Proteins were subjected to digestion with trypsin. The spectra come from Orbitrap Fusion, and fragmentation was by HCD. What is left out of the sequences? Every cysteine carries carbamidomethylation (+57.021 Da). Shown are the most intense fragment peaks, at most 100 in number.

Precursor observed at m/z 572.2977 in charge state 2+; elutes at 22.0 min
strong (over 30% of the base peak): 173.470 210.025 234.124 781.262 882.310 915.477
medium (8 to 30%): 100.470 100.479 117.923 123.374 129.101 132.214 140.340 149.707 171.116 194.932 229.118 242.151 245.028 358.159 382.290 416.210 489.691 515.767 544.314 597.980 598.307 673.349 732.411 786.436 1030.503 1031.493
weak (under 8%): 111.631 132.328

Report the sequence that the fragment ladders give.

For precursor m/z 572.2977 and charge 2+: neutral mass 1142.581 Da.

y series, read from the C-terminus, starting from water plus a proton (19.018):
y ion 416.210: +397.192 = an unassigned stretch
y ion 544.314: +128.104 = K
y ion 673.349: +129.035 = E
y ion 786.436: +113.087 = L/I
y ion 915.477: +129.041 = E
y ion 1030.503: +115.026 = D
Remaining mass between the last y ion and MH+: 113.09 = L/I

Take a proton (1.007) as the start and read the b series from the N-terminus:
b2 229.118: +228.111 = a gap that fits D + L/I, or E + V, or M + P (order open)
b3 358.159: +129.041 = E

Together the steps give LDELEK[397.192], with each open stretch written as its mass. Leu and Ile weigh the same, so both are written L.

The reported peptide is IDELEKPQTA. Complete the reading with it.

- PQTA: calculated 397.196, observed 397.192
Its calculated mass is 1142.582 Da, and the precursor gives 1142.581.

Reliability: high, 99%
What each peak is:
915.48  y8
1030.50  y9
358.16  b3
786.44  y7
673.35  y6
416.21  y4
544.31  y5
229.12  b2